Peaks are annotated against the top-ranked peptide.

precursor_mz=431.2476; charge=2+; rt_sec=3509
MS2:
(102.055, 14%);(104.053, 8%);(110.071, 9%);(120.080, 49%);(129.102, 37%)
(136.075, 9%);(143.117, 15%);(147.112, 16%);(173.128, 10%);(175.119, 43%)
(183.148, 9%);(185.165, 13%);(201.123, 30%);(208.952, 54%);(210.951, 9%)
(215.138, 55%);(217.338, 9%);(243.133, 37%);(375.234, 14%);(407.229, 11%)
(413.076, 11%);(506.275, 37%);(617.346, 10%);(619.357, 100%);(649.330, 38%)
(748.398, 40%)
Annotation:
m/z 175.119: y1 +R
m/z 375.234: y3 +LS
m/z 506.275: y4 +M
m/z 619.357: y5 +L
m/z 748.398: y6 +E
m/z 243.133: b2 +LE
m/z 215.138: a2
m/z 173.128: LS-CO internal
m/z 201.123: LS internal
m/z 102.055: E immonium
m/z 104.053: M immonium
What it could be: {"LELMLSR": "99%"}
Theoretical neutral mass: 860.4790 Da | Error: +1.9 ppm | Explained intensity: 56% | Bond coverage: 5 of 6 | Source protein: Phosphate transport regulator (VC_2441, Q9KPD1) | Protein's organism: Vibrio cholerae | Order taken from the database: L5-S6

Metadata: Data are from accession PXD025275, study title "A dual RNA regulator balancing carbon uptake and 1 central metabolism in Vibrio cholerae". The specimen is from Vibrio cholerae O1 biovar El Tor str. N16961. Recorded for this sample: material: cell lysate immunoprecipitate; genotype: wild type with SPA-tagged vcdP over-expression plasmid; treatment: anti-FLAG pull-down; medium: LB; time: mid-log phase. Digestion enzyme: trypsin. Fragmentation by HCD; spectra measured on Q Exactive Plus.